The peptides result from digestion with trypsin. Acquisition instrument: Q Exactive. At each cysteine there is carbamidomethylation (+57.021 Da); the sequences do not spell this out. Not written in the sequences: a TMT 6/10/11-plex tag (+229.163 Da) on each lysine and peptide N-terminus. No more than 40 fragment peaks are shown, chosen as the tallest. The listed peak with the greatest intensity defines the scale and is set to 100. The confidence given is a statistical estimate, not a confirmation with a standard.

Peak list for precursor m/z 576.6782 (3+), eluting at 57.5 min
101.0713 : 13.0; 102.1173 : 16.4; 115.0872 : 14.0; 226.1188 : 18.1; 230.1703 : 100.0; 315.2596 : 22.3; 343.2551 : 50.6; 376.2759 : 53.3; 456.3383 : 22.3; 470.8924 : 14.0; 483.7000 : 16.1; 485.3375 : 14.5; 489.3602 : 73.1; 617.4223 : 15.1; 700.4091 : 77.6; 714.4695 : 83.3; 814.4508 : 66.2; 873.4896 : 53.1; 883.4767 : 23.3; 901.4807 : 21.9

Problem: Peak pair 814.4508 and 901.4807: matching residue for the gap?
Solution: Spacing 87.0299 -> serine (S), residue mass 87.0320.

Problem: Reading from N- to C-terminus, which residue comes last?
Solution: Lysine (K).

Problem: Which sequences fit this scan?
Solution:
1. ILEDNSIPQIK (confidence 99%)

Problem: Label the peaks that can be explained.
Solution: 101.0713 is imm. Q, 226.1188 is internal-PQ, 230.1703 is whole tag, 315.2596 is a1, 343.2551 is b1, 376.2759 is y1, 456.3383 is b2, 489.3602 is y2, 617.4223 is y3, 700.4091 is b4, 714.4695 is y4, 814.4508 is b5, 873.4896 is a6, 883.4767 is b6-18, 901.4807 is b6

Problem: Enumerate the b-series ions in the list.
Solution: b1, b2, b4, b5 and b6.

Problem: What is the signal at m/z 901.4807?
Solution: That peak, m/z 901.4807, is b6: the first 6 residues (ILEDNS), charge 1+.